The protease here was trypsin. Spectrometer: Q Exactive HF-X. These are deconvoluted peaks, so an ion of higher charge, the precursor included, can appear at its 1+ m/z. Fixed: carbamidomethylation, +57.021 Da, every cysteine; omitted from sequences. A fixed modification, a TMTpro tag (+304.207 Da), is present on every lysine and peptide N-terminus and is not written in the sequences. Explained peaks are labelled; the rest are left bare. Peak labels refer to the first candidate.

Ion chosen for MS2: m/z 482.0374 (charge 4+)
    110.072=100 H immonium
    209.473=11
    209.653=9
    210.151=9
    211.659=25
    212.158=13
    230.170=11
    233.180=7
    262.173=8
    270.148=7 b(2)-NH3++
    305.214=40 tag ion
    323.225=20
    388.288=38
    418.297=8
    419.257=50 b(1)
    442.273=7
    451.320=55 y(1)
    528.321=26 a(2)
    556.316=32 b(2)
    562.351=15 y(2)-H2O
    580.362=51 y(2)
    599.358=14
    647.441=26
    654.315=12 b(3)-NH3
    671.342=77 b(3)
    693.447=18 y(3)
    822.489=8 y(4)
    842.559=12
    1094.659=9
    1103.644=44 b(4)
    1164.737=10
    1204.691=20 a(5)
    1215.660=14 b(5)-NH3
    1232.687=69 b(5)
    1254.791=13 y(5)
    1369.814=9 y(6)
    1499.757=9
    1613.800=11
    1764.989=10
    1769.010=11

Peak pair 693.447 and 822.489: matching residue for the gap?
Observed 129.042, residue mass 129.043, matched to glutamate (E).

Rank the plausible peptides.
  NHDKEIEK | confident

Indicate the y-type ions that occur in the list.
y1, y2, y3, y4, y5 and y6.

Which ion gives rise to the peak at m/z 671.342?
The signal at m/z 671.342 is annotated b(3): the first 3 residues (NHD), charge 1+.

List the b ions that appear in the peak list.
b1, b2, b3, b4 and b5.